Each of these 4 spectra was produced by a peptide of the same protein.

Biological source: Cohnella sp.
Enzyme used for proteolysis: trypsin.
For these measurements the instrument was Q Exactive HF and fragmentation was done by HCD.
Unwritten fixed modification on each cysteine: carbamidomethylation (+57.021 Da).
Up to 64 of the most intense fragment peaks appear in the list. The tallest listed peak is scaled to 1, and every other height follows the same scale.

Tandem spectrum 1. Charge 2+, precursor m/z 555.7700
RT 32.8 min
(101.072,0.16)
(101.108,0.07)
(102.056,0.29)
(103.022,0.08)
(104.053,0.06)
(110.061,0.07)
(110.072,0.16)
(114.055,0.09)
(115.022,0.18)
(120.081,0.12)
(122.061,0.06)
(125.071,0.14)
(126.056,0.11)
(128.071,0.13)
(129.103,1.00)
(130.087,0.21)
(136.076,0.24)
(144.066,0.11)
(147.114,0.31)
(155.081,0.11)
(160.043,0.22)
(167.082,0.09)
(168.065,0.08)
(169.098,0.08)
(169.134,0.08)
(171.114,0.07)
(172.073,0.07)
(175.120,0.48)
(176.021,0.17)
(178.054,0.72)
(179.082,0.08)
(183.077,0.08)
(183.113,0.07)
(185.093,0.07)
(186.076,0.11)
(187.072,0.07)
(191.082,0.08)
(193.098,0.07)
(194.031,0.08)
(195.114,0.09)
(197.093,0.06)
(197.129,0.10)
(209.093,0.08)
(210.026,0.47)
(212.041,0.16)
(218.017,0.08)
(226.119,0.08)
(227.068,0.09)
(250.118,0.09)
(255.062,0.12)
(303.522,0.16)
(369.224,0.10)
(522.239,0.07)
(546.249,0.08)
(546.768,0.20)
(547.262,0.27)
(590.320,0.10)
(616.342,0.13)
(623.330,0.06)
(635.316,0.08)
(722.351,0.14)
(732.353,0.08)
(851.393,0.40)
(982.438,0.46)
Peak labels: 175.120 -> y1 +R | 522.239 -> y4 +TMD | 635.316 -> y5 +L | 722.351 -> y6 +S | 851.393 -> y7 +E | 982.438 -> y8 +M | 101.108 -> a1 | 546.768 -> p-H2O²⁺ | 547.262 -> p-NH3²⁺ | 102.056 -> immonium E | 104.053 -> immonium M
Proposed peptide: KMESLTMDR (firm, 99%)

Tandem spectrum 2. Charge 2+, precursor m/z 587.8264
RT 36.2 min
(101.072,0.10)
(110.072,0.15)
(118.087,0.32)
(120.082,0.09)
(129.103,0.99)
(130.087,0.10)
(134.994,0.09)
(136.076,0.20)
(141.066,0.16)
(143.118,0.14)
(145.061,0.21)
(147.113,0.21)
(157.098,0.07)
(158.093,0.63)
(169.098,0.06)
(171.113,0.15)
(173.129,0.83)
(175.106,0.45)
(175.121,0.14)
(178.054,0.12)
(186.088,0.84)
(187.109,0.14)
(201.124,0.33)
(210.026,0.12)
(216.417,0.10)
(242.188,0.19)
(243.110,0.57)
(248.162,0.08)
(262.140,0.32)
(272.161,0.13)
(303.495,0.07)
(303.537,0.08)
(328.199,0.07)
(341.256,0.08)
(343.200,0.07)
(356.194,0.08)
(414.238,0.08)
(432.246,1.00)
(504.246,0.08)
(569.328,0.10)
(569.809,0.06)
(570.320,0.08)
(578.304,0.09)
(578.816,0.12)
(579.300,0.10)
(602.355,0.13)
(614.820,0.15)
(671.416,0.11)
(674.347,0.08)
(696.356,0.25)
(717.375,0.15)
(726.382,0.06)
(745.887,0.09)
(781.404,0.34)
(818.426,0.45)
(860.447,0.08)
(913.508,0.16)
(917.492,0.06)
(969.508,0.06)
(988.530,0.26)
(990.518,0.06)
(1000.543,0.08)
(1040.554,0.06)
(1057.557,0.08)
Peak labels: 118.087 -> y1 +V | 175.106 -> y2 +G | 262.140 -> y3 +S | 504.246 -> y6 +NGA | 242.188 -> b2 +LK | 341.256 -> b3 +V | 671.416 -> b7 | 913.508 -> b10 +NGA | 1000.543 -> b11 +S | 1057.557 -> b12 +G | 157.098 -> y2-H2O | 1040.554 -> b12-NH3 | 578.816 -> p-H2O²⁺ | 579.300 -> p-NH3²⁺
Proposed peptide: LKVSSGVNGASGV (firm, 99%)

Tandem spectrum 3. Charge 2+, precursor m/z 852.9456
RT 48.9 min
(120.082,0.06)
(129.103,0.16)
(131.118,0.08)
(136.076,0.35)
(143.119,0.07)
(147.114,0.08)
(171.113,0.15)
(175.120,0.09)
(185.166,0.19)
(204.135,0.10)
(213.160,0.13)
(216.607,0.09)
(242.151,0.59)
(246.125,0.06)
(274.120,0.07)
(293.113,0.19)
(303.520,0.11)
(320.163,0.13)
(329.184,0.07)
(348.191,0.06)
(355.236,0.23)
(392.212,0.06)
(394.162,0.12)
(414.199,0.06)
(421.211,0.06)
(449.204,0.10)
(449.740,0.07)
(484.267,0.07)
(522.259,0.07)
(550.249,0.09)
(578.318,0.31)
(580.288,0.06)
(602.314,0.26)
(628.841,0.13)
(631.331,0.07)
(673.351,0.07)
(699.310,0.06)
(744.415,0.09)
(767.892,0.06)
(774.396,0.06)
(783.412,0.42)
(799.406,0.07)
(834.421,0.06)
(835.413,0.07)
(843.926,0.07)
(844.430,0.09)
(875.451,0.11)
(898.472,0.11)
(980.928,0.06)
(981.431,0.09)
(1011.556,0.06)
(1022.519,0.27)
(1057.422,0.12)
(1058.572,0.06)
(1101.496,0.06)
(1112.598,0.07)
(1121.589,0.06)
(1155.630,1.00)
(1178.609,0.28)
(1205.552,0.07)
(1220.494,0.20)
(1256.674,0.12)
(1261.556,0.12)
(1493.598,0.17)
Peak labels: 175.120 -> y1 +R | 484.267 -> y4 +TAH | 631.331 -> y5 +F | 744.415 -> y6 +L | 1058.572 -> y10 | 1155.630 -> y11 +P | 578.318 -> y11²⁺ | 1256.674 -> y12 +T | 628.841 -> y12²⁺ | 320.163 -> b3 +GVY | 449.204 -> b4 +E | 550.249 -> b5 +T | 129.103 -> a2 | 421.211 -> a4 | 522.259 -> a5 | 843.926 -> p-H2O²⁺ | 844.430 -> p-NH3²⁺ | 394.162 -> int. YET | 120.082 -> immonium F | 136.076 -> immonium Y
Proposed peptide: GVYETPGGSILFTAHR (firm, 99%)

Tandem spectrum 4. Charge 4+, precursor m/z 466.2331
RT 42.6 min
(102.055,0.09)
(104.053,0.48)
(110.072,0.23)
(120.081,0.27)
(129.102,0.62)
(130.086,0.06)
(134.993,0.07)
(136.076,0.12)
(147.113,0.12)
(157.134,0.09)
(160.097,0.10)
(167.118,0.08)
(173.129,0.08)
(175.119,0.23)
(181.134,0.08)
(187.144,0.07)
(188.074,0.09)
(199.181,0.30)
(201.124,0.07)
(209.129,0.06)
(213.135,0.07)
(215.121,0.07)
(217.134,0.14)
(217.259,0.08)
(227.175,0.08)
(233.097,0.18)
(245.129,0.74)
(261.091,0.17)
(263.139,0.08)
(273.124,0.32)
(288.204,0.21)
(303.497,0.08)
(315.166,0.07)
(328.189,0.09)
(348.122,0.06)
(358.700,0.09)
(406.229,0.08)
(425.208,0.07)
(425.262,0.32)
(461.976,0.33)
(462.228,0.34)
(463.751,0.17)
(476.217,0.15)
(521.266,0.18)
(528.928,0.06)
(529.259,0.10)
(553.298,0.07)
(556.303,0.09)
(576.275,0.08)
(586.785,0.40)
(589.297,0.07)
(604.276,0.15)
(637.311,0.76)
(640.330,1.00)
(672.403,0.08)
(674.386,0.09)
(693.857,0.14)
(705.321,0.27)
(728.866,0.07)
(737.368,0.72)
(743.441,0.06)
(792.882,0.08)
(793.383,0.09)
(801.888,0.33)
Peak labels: 175.119 -> y1 +R | 288.204 -> y2 +L | 425.262 -> y3 +H | 213.135 -> y3²⁺ | 556.303 -> y4 +M | 328.189 -> y5²⁺ +V | 463.751 -> y7²⁺ +RD | 521.266 -> y8²⁺ +D | 586.785 -> y9²⁺ +M | 637.311 -> y10²⁺ +T | 425.208 -> y10³⁺ | 693.857 -> y11²⁺ +L | 737.368 -> y12²⁺ +S | 801.888 -> y13²⁺ +E | 476.217 -> b4 | 589.297 -> b5 +L | 604.276 -> b10²⁺ | 792.882 -> y13-H2O²⁺ | 793.383 -> y13-NH3²⁺ | 461.976 -> p-NH3⁴⁺ | 173.129 -> int. SL-CO | 201.124 -> int. SL | 233.097 -> int. TM | 261.091 -> int. ME | 348.122 -> int. MES | 102.055 -> immonium E | 104.053 -> immonium M | 110.072 -> immonium H | 462.228 -> p-NH3⁴⁺+i
Proposed peptide: KMESLTMDRDVMHLR (firm, 99%)

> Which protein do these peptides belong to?
Argininosuccinate synthase (argG, A0ABT6TX54, Cohnella hashimotonis).

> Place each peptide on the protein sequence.
GVYETPGGSILFTAHR (279-294), KMESLTMDR (295-303), KMESLTMDRDVMHLR (295-309), LKVSSGVNGASGV (400-412).

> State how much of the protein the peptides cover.
Of 412 residues, they cover 44 (11%).